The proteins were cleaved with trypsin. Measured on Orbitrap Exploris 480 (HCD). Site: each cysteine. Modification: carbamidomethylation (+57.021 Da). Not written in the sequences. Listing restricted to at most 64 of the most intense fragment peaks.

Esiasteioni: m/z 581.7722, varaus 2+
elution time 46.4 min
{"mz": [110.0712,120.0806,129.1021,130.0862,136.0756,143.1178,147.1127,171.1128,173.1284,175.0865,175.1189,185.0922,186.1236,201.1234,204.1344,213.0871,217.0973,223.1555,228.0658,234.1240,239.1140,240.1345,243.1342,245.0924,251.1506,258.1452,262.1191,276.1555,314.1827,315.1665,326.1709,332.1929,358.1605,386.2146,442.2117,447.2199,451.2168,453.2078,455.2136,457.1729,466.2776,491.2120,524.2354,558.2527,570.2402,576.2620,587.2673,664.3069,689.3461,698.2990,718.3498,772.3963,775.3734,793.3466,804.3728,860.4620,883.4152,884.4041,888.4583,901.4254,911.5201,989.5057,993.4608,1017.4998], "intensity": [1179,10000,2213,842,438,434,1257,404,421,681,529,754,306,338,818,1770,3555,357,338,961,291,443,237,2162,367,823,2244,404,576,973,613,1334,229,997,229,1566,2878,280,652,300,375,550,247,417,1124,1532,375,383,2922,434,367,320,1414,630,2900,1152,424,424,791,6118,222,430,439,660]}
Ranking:
  FNPDLEDQGK (99%)
Mods: none
Error: -0.3 ppm
Share of listed intensity explained: 70%
Cleavages seen: 8 of 9
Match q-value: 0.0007
Peaks accounted for: Imm-F at 120.0806 | y1-H2O at 129.1021 | y1-NH3 at 130.0862 | y1 at 147.1127 | int PD-CO at 185.0922 | y2-H2O at 186.1236 | y2 at 204.1344 | int PD at 213.0871 | a2 at 234.1240 | int LE at 243.1342 | b2-NH3 at 245.0924 | b2 at 262.1191 | y3-H2O at 314.1827 | y3-NH3 at 315.1665 | int PDL at 326.1709 | y3 at 332.1929 | int DLE at 358.1605 | y8-H2O++ at 442.2117 | y4 at 447.2199 | y8++ at 451.2168 | int PDLE at 455.2136 | b4-NH3 at 457.1729 | y5-H2O at 558.2527 | int PDLED at 570.2402 | y5 at 576.2620 | y6 at 689.3461 | int PDLEDQ at 698.2990 | y7 at 804.3728 | y8-H2O at 883.4152 | y8-NH3 at 884.4041 | y8 at 901.4254